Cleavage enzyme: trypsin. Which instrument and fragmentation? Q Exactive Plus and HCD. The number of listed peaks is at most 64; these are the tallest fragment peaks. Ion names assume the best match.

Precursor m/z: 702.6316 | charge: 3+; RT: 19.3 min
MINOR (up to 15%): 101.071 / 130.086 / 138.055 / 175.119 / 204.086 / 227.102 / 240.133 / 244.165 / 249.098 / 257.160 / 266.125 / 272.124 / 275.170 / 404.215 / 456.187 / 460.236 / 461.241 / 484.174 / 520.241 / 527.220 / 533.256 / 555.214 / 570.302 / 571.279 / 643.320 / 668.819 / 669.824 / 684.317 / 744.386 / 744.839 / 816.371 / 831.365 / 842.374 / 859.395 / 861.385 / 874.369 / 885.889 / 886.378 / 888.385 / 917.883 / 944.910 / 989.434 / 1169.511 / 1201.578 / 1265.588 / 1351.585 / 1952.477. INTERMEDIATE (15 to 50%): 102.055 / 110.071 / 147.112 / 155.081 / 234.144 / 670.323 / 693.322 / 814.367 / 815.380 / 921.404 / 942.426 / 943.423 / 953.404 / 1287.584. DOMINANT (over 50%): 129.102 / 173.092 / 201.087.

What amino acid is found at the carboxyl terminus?
K = lysine.

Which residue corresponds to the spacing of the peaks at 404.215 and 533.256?
The match is glutamate (E): gap 129.041, residue mass 129.043.

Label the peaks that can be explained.
- 101.07: immonium Q
- 102.06: immonium E
- 110.07: immonium H
- 129.10: y1-H2O
- 130.09: y1-NH3
- 147.11: y1
- 173.09: a2
- 201.09: b2
- 257.16: y2-H2O
- 272.12: b3
- 275.17: y2
- 404.22: y3
- 533.26: y4
- 744.39: y6-CH4SO
- 744.84: y12++
- 842.37: y15-CH4SO++
- 874.37: y15++
- 885.89: y16-CH4SO++
- 917.88: y16++
- 944.91: y17-NH3++
- 953.40: b10
- 1351.59: y11

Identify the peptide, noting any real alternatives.
AEASSGDHPTDTEM(+15.99)KEEQK - highly likely

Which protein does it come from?
Peptidyl-prolyl cis-trans isomerase FKBP4 (FKBP4, Q02790), residues 427 to 445.

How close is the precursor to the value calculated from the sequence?
From the calculated m/z, 702.6358, an error of -5.9 ppm follows.

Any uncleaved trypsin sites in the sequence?
missed=1; after K15.